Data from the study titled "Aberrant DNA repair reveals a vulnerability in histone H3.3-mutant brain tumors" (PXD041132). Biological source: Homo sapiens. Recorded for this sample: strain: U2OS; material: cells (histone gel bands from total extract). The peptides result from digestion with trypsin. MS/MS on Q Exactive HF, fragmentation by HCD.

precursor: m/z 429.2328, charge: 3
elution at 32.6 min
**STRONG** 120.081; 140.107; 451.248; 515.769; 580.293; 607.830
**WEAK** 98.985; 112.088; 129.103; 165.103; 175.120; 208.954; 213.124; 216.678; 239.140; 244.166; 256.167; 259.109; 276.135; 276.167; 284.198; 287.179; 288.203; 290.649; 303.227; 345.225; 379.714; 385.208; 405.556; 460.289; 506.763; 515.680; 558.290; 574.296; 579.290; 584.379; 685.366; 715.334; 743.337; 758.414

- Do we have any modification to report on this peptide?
  The answer is yes: propionylation on K2.

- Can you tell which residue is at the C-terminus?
  That is arginine (R).

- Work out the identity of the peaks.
  112.088 → immonium R-17
175.120 → y1
239.140 → b2-17
256.167 → b2
287.179 → y4^2+
288.203 → y2
385.208 → b3
405.556 → y9^3+
451.248 → y7^2+
506.763 → y8-18^2+
515.769 → y8^2+
607.830 → y9^2+
685.366 → y5-17

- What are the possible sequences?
  AK(prop)EAQERELR
ID confidence: very likely